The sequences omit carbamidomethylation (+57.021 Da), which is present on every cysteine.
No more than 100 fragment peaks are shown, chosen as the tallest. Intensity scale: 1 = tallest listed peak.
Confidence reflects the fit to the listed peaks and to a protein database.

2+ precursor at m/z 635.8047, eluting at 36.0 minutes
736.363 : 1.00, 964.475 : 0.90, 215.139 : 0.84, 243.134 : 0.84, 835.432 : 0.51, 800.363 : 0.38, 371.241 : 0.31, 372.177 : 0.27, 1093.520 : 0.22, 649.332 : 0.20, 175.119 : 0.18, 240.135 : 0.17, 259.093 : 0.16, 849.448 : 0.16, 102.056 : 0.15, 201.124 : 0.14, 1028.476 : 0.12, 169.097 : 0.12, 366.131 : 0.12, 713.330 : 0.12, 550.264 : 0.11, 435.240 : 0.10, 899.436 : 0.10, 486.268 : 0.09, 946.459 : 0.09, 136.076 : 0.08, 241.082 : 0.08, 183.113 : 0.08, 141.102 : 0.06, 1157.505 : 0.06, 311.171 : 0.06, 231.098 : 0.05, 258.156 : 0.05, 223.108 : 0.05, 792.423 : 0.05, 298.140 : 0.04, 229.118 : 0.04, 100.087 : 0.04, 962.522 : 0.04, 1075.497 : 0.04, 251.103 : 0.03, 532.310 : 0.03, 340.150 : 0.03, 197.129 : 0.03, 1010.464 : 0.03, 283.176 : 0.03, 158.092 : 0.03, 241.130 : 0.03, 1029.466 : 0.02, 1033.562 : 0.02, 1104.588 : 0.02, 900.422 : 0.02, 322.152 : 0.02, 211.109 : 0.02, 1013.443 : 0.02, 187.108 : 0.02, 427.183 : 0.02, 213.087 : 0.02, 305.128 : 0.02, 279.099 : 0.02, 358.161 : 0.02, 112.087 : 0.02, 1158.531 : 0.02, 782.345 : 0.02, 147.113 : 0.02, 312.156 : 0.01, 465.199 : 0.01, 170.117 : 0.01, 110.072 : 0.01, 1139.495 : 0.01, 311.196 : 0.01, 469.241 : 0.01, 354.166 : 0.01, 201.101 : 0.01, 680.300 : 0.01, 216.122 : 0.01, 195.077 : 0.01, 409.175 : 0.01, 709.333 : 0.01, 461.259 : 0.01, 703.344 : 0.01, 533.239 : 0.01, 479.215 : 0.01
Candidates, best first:
1. IEEVSYDIM[+15.9949]R, secure
Molecular formula: C54H87N13O20S | Calculated mass: 1269.5911 Da | Share of listed intensity explained: 78% | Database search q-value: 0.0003 | Observed mass: 1269.595 Da
Fragment annotation: {"102.056": "imm. E", "112.087": "imm. R-NH3", "136.076": "imm. Y", "158.092": "y1-NH3", "175.119": "y1", "215.139": "a2", "243.134": "b2", "258.156": "y2-CH4SO", "305.128": "y2-NH3", "322.152": "y2", "340.150": "int(EEV-H2O)", "354.166": "b3-H2O", "358.161": "int(EEV)", "366.131": "int(SYD)", "371.241": "y3-CH4SO", "372.177": "b3", "435.240": "y3", "465.199": "int(VSYD)", "479.215": "int(EVSY)", "486.268": "y4-CH4SO", "533.239": "y4-NH3", "550.264": "y4", "649.332": "y5-CH4SO", "713.330": "y5", "736.363": "y6-CH4SO", "782.345": "y6-H2O", "800.363": "y6", "835.432": "y7-CH4SO", "899.436": "y7", "964.475": "y8-CH4SO", "1010.464": "y8-H2O", "1028.476": "y8", "1093.520": "y9-CH4SO", "1139.495": "y9-H2O", "1157.505": "y9"}

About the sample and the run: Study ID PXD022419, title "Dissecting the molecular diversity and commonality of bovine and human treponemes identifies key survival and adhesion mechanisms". Recorded for this sample: organism: Treponema pedis; material: cell pellet. Digestion: trypsin. Note that the instrument was Q Exactive.